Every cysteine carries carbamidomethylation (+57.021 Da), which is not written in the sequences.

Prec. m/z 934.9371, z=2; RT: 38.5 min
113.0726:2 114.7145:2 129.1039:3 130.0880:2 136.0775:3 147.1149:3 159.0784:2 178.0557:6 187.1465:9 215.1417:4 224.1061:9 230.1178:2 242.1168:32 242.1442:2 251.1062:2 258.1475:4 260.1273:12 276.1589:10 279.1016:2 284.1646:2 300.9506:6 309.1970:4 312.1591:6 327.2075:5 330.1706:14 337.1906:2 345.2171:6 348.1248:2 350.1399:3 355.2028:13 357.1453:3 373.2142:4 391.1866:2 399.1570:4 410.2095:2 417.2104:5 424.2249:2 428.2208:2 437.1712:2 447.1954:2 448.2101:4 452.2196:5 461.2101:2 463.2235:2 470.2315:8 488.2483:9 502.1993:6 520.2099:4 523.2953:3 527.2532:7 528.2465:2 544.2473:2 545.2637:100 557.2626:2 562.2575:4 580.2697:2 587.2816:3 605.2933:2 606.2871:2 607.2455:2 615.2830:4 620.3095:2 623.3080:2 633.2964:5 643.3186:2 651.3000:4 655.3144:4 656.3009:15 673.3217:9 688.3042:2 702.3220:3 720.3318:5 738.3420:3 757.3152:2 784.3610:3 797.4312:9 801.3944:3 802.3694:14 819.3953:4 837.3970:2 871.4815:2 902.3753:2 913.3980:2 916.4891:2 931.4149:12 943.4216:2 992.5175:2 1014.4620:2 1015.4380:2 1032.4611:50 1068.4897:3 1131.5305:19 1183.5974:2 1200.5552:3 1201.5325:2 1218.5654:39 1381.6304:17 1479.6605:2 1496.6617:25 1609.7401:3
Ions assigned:
- y1, 147.1149
- y2, 276.1589
- y3, 391.1866
- y4, 448.2101
- y5, 545.2637
- y6, 673.3217
- y7, 802.3694
- y8, 931.4149
- y9, 1032.4611
- y10, 1131.5305
- y11, 1218.5654
- y12, 1381.6304
- y13, 1496.6617
- y14, 1609.7401
- b2, 159.0784
- b3, 260.1273
- b4, 373.2142
- b6, 651.3000
- b7, 738.3420
- y1-H2O, 129.1039
- y1-NH3, 130.0880
- y2-H2O, 258.1475
- y5-H2O, 527.2532
- y6-H2O, 655.3144
- y6-NH3, 656.3009
- y7-H2O, 784.3610
- y8-H2O, 913.3980
- y9-NH3, 1015.4380
- y10-H2O²⁺, 557.2626
- y11-H2O, 1200.5552
- y11-NH3, 1201.5325
- b3-H2O, 242.1168
- b4-H2O, 355.2028
- b5-H2O, 470.2315
- b6-H2O, 633.2964
- b7-H2O, 720.3318
- b8-H2O, 819.3953
- a4, 345.2171
- a6, 623.3080
- int. TI-CO, 187.1465
- int. TI, 215.1417
- int. YS, 251.1062
- int. DY, 279.1016
- int. TID-H2O, 312.1591
- int. TID, 330.1706
- int. PGDE, 399.1570
- imm(Y), 136.0775
Candidate peptides:
  ASTIDYSVTEEQPGDEK (99%)
Chemical formula: C78H121N19O34 | Calculated monoisotopic mass: 1867.8323 Da | Intensity explained: 76% | Cleavages seen: 15 of 16 | Taxon: Carnobacterium maltaromaticum | Neutral mass: 1867.860 Da | Residues whose order the peaks leave open: A1-S2

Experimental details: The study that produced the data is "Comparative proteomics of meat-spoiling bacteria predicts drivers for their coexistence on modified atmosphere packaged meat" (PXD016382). Recorded for this sample: material: bacterial cells; medium: meat simulation medium; time: exponential growth phase. Proteolysis: trypsin. Spectra were acquired by HCD fragmentation; the instrument was Q Exactive HF-X.